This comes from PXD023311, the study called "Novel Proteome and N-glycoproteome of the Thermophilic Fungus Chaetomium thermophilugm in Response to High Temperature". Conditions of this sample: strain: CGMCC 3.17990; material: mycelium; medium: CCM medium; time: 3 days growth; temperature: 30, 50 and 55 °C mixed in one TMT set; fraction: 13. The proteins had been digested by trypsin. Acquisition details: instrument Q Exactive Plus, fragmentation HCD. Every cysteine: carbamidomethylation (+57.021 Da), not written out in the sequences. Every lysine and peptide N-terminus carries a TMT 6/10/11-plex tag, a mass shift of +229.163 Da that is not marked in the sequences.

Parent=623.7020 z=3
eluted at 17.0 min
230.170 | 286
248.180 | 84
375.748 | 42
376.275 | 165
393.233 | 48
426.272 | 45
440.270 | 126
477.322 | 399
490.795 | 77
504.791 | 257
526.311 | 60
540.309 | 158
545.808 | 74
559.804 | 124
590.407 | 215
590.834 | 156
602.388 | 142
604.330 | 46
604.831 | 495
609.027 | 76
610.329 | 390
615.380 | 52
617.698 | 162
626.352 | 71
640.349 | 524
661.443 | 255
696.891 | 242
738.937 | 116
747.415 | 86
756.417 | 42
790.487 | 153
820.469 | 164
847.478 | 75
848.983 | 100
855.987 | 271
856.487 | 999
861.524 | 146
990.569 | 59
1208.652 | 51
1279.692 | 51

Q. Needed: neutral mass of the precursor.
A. The calculation (m/z − 1.00728) × 3 returns 1868.084 Da.

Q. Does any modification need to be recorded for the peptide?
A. No reportable modification.

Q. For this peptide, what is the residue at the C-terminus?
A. K = lysine.

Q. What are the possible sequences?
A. YKEEAEAITK (0.99)

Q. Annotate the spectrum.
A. {"y1": 376.275, "y2": 477.322, "y3": 590.407, "y4": 661.443, "y5": 790.487, "y6": 861.524, "y7": 990.569, "y9++": 738.937, "b1": 393.233, "b2++": 375.748, "b3++": 440.270, "b4++": 504.791, "b5++": 540.309, "b6": 1208.652, "b6++": 604.831, "b7": 1279.692, "b7++": 640.349, "b8++": 696.891, "b9++": 747.415, "precursor-H2O+++": 617.698, "cleaved tag": 230.170}

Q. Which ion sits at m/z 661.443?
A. m/z 661.443 corresponds to y4, i.e. the last 4 residues (AITK), charge 1+.

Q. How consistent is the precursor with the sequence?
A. theoretical_mz=623.7027; error=-1.2 ppm.

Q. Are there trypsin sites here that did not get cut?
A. 1, C-terminal to K2.